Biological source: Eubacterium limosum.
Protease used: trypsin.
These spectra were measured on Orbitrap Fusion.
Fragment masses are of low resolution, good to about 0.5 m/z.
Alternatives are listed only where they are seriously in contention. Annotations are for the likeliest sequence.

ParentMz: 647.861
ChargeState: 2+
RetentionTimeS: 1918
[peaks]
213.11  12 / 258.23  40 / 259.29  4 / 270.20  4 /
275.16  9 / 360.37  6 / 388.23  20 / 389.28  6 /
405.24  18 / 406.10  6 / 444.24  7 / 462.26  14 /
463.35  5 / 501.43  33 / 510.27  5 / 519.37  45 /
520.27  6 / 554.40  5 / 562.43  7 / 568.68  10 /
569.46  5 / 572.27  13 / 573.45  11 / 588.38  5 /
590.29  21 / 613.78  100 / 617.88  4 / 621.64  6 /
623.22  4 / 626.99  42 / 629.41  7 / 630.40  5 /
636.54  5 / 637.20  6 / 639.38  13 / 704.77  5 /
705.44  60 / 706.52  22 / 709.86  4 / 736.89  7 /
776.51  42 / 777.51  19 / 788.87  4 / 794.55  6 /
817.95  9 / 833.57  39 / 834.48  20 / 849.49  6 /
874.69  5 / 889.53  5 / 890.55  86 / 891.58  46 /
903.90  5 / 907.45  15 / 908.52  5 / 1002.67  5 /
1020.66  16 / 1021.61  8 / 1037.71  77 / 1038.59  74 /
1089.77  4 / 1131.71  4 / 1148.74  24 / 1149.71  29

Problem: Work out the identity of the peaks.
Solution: 275.16 = y2; 388.23 = y3; 501.43 = y4; 705.44 = y6; 776.51 = y7; 833.57 = y8; 890.55 = y9; 1037.71 = y10; 258.23 = b3; 405.24 = b4; 462.26 = b5; 590.29 = b7; 794.55 = b9; 907.45 = b10; 1020.66 = b11; 1148.74 = b12; 444.24 = b5-H2O; 572.27 = b7-H2O; 629.41 = b8-H2O; 889.53 = b10-H2O; 1002.67 = b11-H2O; 1131.71 = b12-NH3; 562.43 = a7; 519.37 = b6 or y10²⁺; 389.28 = y3+i; 406.10 = b4+i; 463.35 = b5+i; 706.52 = y6+i; 777.51 = y7+i; 834.48 = y8+i; 891.58 = y9+i; 908.52 = b10+i; 1021.61 = b11+i

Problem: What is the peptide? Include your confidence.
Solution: TGVFGGAGFILQK
Posterior probability: 99%

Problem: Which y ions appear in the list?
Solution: y2, y3, y4, y6, y7, y8, y9 and y10.

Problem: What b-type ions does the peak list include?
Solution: b3, b4, b5, b7, b9, b10, b11 and b12.

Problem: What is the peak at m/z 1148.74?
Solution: The ion observed at m/z 1148.74 is b12. It represents the first 12 residues (TGVFGGAGFILQ), charge 1+.